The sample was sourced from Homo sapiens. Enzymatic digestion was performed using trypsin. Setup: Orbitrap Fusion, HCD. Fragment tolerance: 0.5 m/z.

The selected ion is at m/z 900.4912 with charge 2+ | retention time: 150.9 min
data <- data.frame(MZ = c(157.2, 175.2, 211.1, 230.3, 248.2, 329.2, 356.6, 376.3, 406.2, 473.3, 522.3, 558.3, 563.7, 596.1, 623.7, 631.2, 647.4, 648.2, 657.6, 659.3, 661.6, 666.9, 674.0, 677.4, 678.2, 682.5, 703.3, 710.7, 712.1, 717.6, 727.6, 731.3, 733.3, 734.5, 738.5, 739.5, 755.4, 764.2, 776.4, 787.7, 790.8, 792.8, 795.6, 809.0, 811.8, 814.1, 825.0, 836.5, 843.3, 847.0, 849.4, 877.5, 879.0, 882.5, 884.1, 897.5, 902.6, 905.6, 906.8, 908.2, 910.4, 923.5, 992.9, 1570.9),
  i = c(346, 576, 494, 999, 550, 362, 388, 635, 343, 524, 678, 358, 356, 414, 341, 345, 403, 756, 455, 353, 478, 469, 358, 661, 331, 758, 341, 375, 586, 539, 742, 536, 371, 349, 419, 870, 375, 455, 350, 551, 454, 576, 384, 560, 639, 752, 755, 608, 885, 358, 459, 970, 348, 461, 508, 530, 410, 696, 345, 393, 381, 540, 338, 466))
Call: (+229.16)-YNLTSDIIESIFR - 90%
PTMs: a TMT 6/10/11-plex tag on the N-terminus
Elemental formula: C79[13C]4H131N18[15N]O25
Monoisotopic mass: 1798.9668 Da
Error: +0.6 ppm
Bonds covered: 5 of 12
Neutral mass: 1798.968 Da
Residues whose order the peaks leave open: Y1-N2, L3-D6, I8-E9, S10-F12
Fragment matches: y1-H2O 157.2; y1 175.2; y4 522.3; y11²⁺ 647.4; y6 764.2; y7 877.5; b6 923.5